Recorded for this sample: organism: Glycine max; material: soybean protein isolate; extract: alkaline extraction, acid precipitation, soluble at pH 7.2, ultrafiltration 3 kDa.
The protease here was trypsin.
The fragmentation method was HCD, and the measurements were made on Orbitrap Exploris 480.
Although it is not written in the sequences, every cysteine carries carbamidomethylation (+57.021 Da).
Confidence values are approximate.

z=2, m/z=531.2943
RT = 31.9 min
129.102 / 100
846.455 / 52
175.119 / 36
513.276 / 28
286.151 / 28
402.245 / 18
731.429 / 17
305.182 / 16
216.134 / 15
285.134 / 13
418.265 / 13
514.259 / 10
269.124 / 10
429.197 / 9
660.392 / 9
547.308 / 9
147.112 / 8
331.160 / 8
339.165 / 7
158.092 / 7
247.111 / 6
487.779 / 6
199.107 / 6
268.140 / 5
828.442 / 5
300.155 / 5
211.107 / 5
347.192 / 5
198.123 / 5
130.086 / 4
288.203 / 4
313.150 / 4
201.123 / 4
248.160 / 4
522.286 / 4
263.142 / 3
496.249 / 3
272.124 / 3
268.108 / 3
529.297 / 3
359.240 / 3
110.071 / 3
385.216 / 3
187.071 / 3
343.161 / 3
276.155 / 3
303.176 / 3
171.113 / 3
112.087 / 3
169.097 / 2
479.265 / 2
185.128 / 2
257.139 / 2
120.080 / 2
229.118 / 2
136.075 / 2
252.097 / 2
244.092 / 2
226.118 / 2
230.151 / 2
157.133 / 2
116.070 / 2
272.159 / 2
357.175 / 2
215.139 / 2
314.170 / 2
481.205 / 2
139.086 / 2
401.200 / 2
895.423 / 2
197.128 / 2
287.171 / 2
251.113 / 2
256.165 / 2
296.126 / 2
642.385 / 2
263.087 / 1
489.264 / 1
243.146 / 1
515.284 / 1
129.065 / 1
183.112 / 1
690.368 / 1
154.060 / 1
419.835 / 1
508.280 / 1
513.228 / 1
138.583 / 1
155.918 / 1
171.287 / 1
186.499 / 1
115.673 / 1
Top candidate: SKDALEIGTK
Confidence: 99%
Modifications: none; Elemental formula: C45H80N12O17; Calculated mass: 1060.5764 Da; Mass error: -2.3 ppm; Intensity explained: 53%; Precursor neutral mass: 1060.574 Da
Matched peaks: {"y1-H2O": 129.102, "y1-NH3": 130.086, "y1": 147.112, "b2-H2O": 198.123, "b2-NH3": 199.107, "b2": 216.134, "y2-H2O": 230.151, "y2": 248.160, "internal IGT": 272.159, "y3-H2O": 287.171, "internal DAL": 300.155, "y3": 305.182, "b3-H2O": 313.150, "internal ALE": 314.170, "b3": 331.160, "internal EIGT": 401.200, "y4": 418.265, "internal DALE": 429.197, "y9-NH3++": 479.265, "y9++": 487.779, "b5": 515.284, "parent-H2O++": 522.286, "y5-H2O": 529.297, "y5": 547.308, "y6-H2O": 642.385, "y6": 660.392, "y7": 731.429, "y8-H2O": 828.442, "y8": 846.455}